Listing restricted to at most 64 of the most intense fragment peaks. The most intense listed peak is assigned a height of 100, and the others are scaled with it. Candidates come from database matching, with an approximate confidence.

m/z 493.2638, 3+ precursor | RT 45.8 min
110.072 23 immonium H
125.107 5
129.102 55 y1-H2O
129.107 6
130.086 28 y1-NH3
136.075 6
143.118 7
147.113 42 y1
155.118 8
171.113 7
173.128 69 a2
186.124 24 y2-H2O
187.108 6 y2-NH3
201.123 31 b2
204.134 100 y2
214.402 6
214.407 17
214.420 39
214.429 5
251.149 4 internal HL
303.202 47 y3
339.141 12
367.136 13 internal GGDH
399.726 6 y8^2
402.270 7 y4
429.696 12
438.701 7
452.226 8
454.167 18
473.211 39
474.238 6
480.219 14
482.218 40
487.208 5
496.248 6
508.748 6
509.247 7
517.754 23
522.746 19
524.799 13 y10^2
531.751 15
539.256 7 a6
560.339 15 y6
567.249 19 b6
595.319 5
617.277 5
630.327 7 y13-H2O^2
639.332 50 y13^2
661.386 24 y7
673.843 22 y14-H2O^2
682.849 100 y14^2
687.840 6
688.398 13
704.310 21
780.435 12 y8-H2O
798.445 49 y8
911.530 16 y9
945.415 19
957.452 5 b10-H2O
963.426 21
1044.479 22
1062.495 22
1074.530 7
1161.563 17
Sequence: LSGGDHLHTGTVVGK (high, 99%)
Formula: C63H104N20O21; Monoisotopic mass: 1476.7685 Da; Share of listed intensity explained: 62%; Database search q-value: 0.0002

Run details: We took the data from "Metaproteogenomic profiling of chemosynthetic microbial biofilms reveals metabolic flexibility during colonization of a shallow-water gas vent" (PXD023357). Recorded for this sample: organism: microbial mat metagenome (Epsilon- and Gammaproteobacteria); material: filamentous microbial biofilm; setting: shallow-water marine gas vent, about 3 m depth; extract: total protein, Laemmli buffer and urea, in-gel trypsin digest; method: label-free nanoLC-MS/MS, C18, Q Exactive HF, data-dependent acquisition. Cleaved with trypsin.